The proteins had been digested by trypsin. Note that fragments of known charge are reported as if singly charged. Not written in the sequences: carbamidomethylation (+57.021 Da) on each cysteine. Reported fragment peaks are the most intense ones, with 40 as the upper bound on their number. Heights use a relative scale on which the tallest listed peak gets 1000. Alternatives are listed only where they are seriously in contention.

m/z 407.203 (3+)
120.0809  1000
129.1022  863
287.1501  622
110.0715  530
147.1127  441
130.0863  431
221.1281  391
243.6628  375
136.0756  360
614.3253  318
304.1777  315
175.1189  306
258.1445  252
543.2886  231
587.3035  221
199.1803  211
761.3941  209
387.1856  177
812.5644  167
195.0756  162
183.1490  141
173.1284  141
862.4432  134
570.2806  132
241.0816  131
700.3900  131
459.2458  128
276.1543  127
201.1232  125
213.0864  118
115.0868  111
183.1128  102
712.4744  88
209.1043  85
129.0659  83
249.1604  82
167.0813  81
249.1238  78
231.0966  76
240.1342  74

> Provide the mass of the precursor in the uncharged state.
1218.587 Da, which is the difference m/z − 1.00728 multiplied by 3.

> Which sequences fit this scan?
EEVTFAHTSAK (confidence 0.99)

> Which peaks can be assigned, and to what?
y1	147.1127
y5	543.2886
y6	614.3253
y7	761.3941
y8	862.4432
y1-H2O	129.1022
y1-NH3	130.0863
y2-NH3	201.1232
b2-H2O	241.0816
a2	231.0966
immonium H	110.0715
immonium F	120.0809